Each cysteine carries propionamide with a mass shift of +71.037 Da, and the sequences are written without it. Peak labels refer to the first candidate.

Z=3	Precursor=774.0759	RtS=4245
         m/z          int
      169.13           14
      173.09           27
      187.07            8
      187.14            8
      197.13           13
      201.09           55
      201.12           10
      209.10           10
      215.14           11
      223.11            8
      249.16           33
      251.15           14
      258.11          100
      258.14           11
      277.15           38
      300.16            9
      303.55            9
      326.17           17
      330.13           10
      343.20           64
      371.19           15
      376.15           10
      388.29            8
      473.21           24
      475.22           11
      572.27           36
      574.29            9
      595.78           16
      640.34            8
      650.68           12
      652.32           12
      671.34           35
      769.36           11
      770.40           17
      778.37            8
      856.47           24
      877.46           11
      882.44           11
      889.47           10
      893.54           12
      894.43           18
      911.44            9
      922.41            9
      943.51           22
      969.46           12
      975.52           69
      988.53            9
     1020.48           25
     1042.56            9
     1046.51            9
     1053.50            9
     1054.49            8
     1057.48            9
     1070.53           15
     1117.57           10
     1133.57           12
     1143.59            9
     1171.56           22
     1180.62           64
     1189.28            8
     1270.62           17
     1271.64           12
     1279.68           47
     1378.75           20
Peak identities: 388.29: y3 +LKK; 893.54: y8; 1180.62: y11 +GDD; 1279.68: y12 +V; 640.34: y12^2; 1378.75: y13 +V; 877.46: y16^2 +EM(ox)V; 975.52: y18^2 +PV; 201.09: b2 +AE; 258.11: b3 +G; 371.19: b4 +I; 173.09: a2; 343.20: a4; 300.16: internal-EGI; 326.17: internal-PVE; 376.15: internal-VEM(ox); 473.21: internal-PVEM(ox); 475.22: internal-VEM(ox)V; 572.27: internal-PVEM(ox)V; 671.34: internal-PVEM(ox)VV
Potential peptides:
  AEGIPVEM(ox)VVVGDDSAFTVLKK, probability 90%
Mods: oxidation on M8; Monoisotopic mass: 2319.2032 Da; Share of listed intensity explained: 53%; Source protein: Triokinase/FMN cyclase (TKFC, Q58DK4); Taxon: Bos taurus; Residues whose order the peaks leave open: A1-E2, P5-V6, E7-V9, G12-D14, S15-V19, L20-K22

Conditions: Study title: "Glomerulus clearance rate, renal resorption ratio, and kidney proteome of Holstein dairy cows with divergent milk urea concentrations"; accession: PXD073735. The sample comes from Bos taurus. Sample details: strain: German Holstein; material: kidney cortex and medulla; medium: total mixed ration, 15% crude protein. Cleaved with trypsin. The instrument in this experiment was Q Exactive HF.